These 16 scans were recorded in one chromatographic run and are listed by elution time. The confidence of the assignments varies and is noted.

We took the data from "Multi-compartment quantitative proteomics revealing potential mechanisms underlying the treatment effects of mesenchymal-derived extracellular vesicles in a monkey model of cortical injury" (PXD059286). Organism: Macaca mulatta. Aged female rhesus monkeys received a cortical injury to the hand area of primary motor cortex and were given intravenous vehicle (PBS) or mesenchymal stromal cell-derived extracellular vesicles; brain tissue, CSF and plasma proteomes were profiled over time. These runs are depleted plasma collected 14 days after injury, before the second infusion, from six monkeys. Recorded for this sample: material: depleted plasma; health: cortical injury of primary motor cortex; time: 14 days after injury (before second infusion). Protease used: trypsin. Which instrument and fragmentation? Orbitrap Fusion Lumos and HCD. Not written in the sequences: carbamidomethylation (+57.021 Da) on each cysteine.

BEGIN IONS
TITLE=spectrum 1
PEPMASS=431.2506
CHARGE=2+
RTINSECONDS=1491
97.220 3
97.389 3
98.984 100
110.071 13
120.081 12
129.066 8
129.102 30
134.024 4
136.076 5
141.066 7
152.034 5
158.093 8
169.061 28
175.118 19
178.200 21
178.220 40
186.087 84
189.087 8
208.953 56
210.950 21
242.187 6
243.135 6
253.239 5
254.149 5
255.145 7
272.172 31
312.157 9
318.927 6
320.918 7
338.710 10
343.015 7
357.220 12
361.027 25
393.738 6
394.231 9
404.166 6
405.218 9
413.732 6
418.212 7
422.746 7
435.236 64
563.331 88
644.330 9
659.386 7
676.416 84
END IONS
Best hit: GQLKYPR (99%)
Precursor error: -0.2 ppm
Peak annotations:
y1 +R 175.118
y2 +P 272.172
y3 +Y 435.236
y4 +K 563.331
y5 +L 676.416
y5(2+) 338.710
b2 +GQ 186.087
y2-NH3 255.145
y3-NH3 418.212
y5-NH3 659.386
y6-NH3(2+) 394.231
b2-NH3 169.061
a2 158.093
LK internal 242.187
Y immonium 136.076

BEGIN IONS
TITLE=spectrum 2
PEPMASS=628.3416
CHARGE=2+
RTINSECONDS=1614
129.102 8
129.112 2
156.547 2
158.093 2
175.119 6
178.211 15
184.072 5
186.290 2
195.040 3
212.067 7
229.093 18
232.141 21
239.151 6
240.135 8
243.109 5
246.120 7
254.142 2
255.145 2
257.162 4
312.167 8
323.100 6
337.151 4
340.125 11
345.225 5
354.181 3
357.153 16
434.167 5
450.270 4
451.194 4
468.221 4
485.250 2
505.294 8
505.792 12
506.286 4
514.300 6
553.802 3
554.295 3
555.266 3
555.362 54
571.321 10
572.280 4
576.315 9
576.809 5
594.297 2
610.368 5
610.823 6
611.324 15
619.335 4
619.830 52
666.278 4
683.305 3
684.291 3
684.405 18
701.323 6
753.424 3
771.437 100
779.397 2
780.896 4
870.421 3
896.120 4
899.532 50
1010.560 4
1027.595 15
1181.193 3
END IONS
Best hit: NNQKSEPLIGR (99%)
Precursor error: +0.5 ppm
Peak annotations:
y1 +R 175.119
y2 +G 232.141
y3 +I 345.225
y5 +PL 555.362
y6 +E 684.405
y7 +S 771.437
y8 +K 899.532
y8(2+) 450.270
y9 +Q 1027.595
y9(2+) 514.300
y10(2+) +N 571.321
b2 +NN 229.093
b3 +Q 357.153
b4 +K 485.250
b5 +S 572.280
b6 +E 701.323
y1-NH3 158.093
y7-H2O 753.424
y9-NH3 1010.560
y9-H2O(2+) 505.294
y9-NH3(2+) 505.792
b2-NH3 212.067
b3-NH3 340.125
b4-NH3 468.221
b6-H2O 683.305
b6-NH3 684.291
prec-H2O(2+) 619.335
prec-NH3(2+) 619.830
NQ internal 243.109
QK internal 257.162
R immonium 129.112

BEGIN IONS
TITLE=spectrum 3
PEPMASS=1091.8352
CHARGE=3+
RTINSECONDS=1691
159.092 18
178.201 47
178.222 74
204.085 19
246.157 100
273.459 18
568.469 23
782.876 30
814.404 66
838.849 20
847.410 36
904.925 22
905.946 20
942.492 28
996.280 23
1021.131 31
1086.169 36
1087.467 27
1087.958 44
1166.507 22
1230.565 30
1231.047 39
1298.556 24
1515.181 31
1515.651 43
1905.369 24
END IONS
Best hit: LTWASHEKMHEDDEGPGHHHKPGLGEDAR (60%) / other (40%)
Peak annotations:
y2 +AR 246.157
y8 814.404
y9 +K 942.492
y15(2+) 782.876
y16(2+) +E 847.410
y17(2+) +D 904.925
b20(2+) 1166.507
b21(2+) +K 1230.565
b23-H2O(2+) 1298.556
prec-NH3(3+) 1086.169
W immonium 159.092

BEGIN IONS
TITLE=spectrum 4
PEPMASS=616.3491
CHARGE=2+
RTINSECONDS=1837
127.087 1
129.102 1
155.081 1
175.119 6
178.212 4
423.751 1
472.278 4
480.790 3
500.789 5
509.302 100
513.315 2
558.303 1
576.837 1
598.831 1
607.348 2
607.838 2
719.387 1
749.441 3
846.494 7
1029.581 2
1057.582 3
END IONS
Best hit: VDGPPPRPQLR (90%)
Precursor error: +0.3 ppm
Peak annotations:
y1 +R 175.119
y4 +PQL 513.315
y8(2+) 480.790
y9(2+) +G 509.302
b7 719.387
b10 +PQL 1057.582
y6-NH3 749.441
y7-NH3 846.494
y7-NH3(2+) 423.751
y8-NH3(2+) 472.278
y9-NH3(2+) 500.789
y10-NH3(2+) 558.303
a10 1029.581
prec-H2O(2+) 607.348
prec-NH3(2+) 607.838
GP-CO internal 127.087
GP internal 155.081

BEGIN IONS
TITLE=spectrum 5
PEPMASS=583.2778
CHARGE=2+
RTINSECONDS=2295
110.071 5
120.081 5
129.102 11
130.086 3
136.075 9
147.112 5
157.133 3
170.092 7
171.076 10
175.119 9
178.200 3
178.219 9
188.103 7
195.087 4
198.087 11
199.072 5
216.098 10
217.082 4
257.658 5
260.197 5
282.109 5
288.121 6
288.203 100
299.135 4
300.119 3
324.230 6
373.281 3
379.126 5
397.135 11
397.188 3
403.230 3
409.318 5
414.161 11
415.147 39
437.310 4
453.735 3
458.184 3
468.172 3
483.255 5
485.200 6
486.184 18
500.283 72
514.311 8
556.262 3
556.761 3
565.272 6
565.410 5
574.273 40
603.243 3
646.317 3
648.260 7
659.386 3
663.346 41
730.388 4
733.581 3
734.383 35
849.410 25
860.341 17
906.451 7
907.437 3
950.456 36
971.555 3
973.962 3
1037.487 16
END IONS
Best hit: QSTDAYPDLR (99%)
Precursor error: -0.1 ppm
Peak annotations:
y1 +R 175.119
y2 +L 288.203
y3 +D 403.230
y4 +P 500.283
y5 +Y 663.346
y6 +A 734.383
y7 +D 849.410
y8 +T 950.456
y9 +S 1037.487
b2 +QS 216.098
y4-NH3 483.255
y5-NH3 646.317
b2-H2O 198.087
b2-NH3 199.072
b3-H2O 299.135
b3-NH3 300.119
b4-H2O 414.161
b4-NH3 415.147
b5-H2O 485.200
b5-NH3 486.184
b6-H2O 648.260
b8-H2O 860.341
a2 188.103
prec-H2O(2+) 574.273
TD internal 217.082
TDA internal 288.121
Y immonium 136.075

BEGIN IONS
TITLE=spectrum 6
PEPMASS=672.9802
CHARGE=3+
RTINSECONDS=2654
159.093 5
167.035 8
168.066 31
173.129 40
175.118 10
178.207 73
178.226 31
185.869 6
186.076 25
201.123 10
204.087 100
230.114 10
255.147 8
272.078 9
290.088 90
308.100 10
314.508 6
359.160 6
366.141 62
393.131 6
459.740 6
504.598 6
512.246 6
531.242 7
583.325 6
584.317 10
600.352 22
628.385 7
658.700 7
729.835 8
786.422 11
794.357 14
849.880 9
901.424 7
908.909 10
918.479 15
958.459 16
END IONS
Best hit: SLTQEAENWGDGEPNNKK (90%)
Precursor error: +0.2 ppm
Peak annotations:
y5 600.352
y9 958.459
y13(2+) 729.835
y14(2+) +E 794.357
y16(2+) +TQ 908.909
b2 +SL 201.123
y5-NH3 583.325
y15-NH3(2+) 849.880
a2 173.129
W immonium 159.093

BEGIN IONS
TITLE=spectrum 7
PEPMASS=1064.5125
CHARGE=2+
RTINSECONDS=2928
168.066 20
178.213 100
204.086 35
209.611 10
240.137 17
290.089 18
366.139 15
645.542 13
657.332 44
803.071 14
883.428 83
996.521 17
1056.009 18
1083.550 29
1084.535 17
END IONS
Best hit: EKESQDNTLSLPEPEQQR (60%) / other (40%)
Peak annotations:
y5 657.332
y7 +PE 883.428
y8 +L 996.521
y9 +S 1083.550
b2-H2O 240.137
prec-NH3(2+) 1056.009

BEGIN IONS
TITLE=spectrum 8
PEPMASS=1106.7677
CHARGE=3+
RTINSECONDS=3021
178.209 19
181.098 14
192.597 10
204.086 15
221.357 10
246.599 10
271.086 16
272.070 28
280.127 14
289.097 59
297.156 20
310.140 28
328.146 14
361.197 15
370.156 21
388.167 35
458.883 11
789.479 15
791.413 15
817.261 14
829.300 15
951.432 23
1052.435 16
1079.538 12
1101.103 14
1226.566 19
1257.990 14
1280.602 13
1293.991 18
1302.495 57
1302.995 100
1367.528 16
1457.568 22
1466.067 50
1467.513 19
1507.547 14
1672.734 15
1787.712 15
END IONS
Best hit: QCVPTEPCEDAEDDCGNDFQCGTGRCIK (90%)
Precursor error: +0.7 ppm
Peak annotations:
y7 791.413
y8 +C 951.432
y10 +FQ 1226.566
y15 1787.712
y22(2+) 1302.495
y25(2+) +PTE 1466.067
b2 +QC 289.097
b3 +V 388.167
y22-NH3(2+) 1293.991
y25-NH3(2+) 1457.568
b2-H2O 271.086
b2-NH3 272.070
b3-H2O 370.156
prec-NH3(3+) 1101.103
PTE-H2O internal 310.140
PTE internal 328.146
y22(2+)+i 1302.995

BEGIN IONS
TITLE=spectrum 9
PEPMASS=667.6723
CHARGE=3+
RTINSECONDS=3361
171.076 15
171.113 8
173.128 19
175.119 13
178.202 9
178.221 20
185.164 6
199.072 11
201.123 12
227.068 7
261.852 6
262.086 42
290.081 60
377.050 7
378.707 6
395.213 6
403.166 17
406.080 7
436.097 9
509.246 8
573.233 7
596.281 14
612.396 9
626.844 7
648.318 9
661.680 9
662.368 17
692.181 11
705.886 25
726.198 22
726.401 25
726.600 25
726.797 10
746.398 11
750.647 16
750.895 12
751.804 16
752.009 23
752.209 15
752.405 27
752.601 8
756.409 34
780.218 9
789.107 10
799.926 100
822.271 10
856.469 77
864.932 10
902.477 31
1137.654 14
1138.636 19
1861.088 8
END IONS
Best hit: CELSTSAVQCPRPQVLR (90%)
Precursor error: +1.0 ppm
Peak annotations:
y1 +R 175.119
y11(2+) 662.368
y12(2+) +S 705.886
y13(2+) +T 756.409
y14(2+) +S 799.926
y15(2+) +L 856.469
b2 +CE 290.081
b3 +L 403.166
b5-H2O 573.233
a2 262.086
AV internal 171.113
LS-CO internal 173.128
LS internal 201.123

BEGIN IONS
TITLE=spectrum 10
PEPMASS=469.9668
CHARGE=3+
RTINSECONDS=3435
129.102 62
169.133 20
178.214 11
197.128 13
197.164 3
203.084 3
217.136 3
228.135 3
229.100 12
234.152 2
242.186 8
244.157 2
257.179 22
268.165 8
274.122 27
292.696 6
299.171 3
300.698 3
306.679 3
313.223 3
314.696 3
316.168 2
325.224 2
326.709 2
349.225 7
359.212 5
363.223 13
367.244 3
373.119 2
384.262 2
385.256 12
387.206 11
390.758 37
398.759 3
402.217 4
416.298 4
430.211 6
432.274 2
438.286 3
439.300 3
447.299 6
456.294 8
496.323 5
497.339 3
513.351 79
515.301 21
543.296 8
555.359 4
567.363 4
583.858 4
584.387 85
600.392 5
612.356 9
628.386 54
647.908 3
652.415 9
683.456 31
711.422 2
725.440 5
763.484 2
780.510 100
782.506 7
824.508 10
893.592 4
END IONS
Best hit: LKAAMLPVAPLRK (99%)
Precursor error: -0.7 ppm
Peak annotations:
y3 +LRK 416.298
y4 +P 513.351
y4(2+) 257.179
y5 +A 584.387
y5(2+) 292.696
y6 +V 683.456
y7 +P 780.510
y7(2+) 390.758
y8 +L 893.592
y8(2+) 447.299
y11(2+) +AAM 583.858
y12(2+) +K 647.908
y12(3+) 432.274
b2 +LK 242.186
b3 +A 313.223
b4 +A 384.262
b5 +M 515.301
b6 +L 628.386
b6(2+) 314.696
b7 +P 725.440
b7(2+) 363.223
b8 +V 824.508
y1-H2O 129.102
y4-NH3 496.323
y5-NH3 567.363
y7-NH3 763.484
a6 600.392
PV-CO internal 169.133
PV internal 197.128
AM internal 203.084
PVA internal 268.165
AAM internal 274.122
AML internal 316.168
PLR internal 367.244
AAML internal 387.206
KAAM internal 402.217
APLR internal 438.286

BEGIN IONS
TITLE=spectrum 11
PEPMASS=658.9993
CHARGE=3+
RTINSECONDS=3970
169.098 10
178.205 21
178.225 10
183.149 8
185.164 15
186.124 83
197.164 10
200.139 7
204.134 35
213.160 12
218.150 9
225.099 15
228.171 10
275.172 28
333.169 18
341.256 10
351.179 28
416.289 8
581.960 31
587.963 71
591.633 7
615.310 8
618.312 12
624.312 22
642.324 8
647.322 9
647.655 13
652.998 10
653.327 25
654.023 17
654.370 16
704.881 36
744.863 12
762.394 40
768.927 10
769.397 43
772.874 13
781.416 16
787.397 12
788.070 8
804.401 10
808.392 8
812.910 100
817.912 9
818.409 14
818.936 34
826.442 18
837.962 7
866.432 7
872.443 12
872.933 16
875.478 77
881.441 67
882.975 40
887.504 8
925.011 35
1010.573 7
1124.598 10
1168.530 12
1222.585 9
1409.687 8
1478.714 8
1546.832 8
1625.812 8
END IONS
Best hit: NVHSGSTFFRYYLQGAK (90%)
Precursor error: +0.6 ppm
Peak annotations:
y2 +AK 218.150
y3 +G 275.172
y13(2+) 769.397
y14(2+) +S 812.910
y15(2+) +H 881.441
y15(3+) 587.963
b3 +NVH 351.179
y2-H2O 200.139
y14-NH3(2+) 804.401
y15-H2O(2+) 872.443
y15-NH3(2+) 872.933
b3-H2O 333.169
a2 186.124
prec-H2O(3+) 652.998
prec-NH3(3+) 653.327

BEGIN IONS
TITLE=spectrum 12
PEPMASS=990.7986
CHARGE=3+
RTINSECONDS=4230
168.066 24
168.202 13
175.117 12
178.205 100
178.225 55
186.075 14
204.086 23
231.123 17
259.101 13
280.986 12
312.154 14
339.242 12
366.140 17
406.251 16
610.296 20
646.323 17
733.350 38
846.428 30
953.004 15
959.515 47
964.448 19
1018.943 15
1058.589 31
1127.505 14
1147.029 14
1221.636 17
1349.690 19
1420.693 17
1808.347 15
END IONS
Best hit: CKSWM[+15.9949]TPCPEEKAQYVLISPEASSR (90%)
Precursor error: +0.6 ppm
Peak annotations:
y1 +R 175.117
y6 646.323
y7 +S 733.350
y8 +I 846.428
y9 +L 959.515
y10 +V 1058.589
y11 +Y 1221.636
y12 +Q 1349.690

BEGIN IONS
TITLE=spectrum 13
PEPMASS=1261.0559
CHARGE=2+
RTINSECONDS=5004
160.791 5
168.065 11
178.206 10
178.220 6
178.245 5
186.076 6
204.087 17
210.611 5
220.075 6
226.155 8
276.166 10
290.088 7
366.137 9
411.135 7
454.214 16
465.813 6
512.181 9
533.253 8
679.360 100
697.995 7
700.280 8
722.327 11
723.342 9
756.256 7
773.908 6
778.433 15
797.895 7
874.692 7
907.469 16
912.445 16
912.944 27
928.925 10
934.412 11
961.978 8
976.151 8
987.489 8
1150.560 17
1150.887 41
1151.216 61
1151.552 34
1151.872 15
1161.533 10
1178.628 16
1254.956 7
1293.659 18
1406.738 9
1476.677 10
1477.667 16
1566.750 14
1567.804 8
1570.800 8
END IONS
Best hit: CSYTEDAQCIDGTIEVPKCFK (99%)
Precursor error: +0.1 ppm
Peak annotations:
y3 +CFK 454.214
y5 +PK 679.360
y6 +V 778.433
y7 +E 907.469
y10 +GTI 1178.628
y11 +D 1293.659
y12 +I 1406.738
y13 +C 1566.750
b3 +CSY 411.135
b4 +T 512.181
b6 +ED 756.256
a2 220.075
PKCF internal 533.253

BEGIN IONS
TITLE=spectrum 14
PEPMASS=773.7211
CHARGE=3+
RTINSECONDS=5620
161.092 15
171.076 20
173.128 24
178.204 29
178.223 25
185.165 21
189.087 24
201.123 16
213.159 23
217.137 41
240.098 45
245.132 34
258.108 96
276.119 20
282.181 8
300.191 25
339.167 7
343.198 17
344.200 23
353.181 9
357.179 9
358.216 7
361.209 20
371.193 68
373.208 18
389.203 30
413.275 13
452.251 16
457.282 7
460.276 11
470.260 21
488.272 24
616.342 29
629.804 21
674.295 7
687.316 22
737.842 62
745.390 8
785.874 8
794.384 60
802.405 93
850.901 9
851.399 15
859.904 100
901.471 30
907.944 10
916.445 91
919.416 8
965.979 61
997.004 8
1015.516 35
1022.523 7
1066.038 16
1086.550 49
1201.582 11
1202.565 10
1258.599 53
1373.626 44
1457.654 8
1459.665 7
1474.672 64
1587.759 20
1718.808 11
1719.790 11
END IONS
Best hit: STSIVIMLTDGDANVGESRPEK (99%)
Precursor error: -0.4 ppm
Peak annotations:
y3 +PEK 373.208
y5 +SR 616.342
y6 +E 745.390
y7 +G 802.405
y8 +V 901.471
y9 +N 1015.516
y10 +A 1086.550
y11 +D 1201.582
y12 +G 1258.599
y12(2+) 629.804
y13 +D 1373.626
y13(2+) 687.316
y14 +T 1474.672
y14(2+) 737.842
y15 +L 1587.759
y15(2+) 794.384
y16 +M 1718.808
y16(2+) 859.904
y17(2+) +I 916.445
y18(2+) +V 965.979
y20(2+) +SI 1066.038
b2 +ST 189.087
b3 +S 276.119
b4 +I 389.203
b5 +V 488.272
y14-NH3 1457.654
y15-NH3(2+) 785.874
y16-H2O(2+) 850.901
y16-NH3(2+) 851.399
b2-H2O 171.076
b3-H2O 258.108
b4-H2O 371.193
b5-H2O 470.260
a2 161.092
a4 361.209
a5 460.276
SI-CO internal 173.128
IV-CO internal 185.165
SI internal 201.123
IV internal 213.159
IM-CO internal 217.137
IM internal 245.132
SIV-H2O internal 282.181
SIV internal 300.191
VIM internal 344.200
IML internal 358.216
SIVI internal 413.275
IVIM internal 457.282

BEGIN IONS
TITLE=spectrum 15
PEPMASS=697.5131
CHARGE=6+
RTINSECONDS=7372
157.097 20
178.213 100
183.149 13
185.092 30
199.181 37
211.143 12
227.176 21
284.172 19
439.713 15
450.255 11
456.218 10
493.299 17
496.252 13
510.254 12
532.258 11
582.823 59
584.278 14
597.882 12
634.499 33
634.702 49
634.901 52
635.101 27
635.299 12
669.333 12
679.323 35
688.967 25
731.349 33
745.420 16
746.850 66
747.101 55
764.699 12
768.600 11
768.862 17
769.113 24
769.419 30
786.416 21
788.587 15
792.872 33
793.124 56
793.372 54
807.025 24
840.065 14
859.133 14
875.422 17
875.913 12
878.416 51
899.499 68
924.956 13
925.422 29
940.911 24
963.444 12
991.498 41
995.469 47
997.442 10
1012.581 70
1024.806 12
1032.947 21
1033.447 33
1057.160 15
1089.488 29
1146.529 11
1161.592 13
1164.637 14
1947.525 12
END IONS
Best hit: LLQDKFPGIPSPLDAAVECHRGECQAEGILFFQGDHK (90%)
Precursor error: +1.0 ppm
Peak annotations:
y2 +HK 284.172
y4 +GD 456.218
y5 +Q 584.278
y6 +F 731.349
y7 +F 878.416
y7(2+) 439.713
y8 +L 991.498
y8(2+) 496.252
y10 +GI 1161.592
y24(3+) 925.422
y26(3+) +PL 995.469
b2 +LL 227.176
b6 745.420
b8 +PG 899.499
b8(2+) 450.255
b9 +I 1012.581
a2 199.181
PSPLD internal 510.254

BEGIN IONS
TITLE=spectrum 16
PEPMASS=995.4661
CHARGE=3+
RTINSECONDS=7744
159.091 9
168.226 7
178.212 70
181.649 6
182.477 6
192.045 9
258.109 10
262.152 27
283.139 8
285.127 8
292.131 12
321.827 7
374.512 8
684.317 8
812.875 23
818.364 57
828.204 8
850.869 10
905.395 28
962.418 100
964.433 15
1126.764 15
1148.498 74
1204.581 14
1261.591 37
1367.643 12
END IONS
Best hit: FSSHVGGSLGQFYQEVLWGSPAASDDSR (90%)
Precursor error: +0.9 ppm
Peak annotations:
y2 +SR 262.152
y8 818.364
y9 +S 905.395
y10 +G 962.418
y11 +W 1148.498
y12 +L 1261.591
y17(2+) 964.433
b12 1204.581
b13 +Y 1367.643
b13(2+) 684.317
b15(2+) +QE 812.875
QE internal 258.109
YQ internal 292.131
W immonium 159.091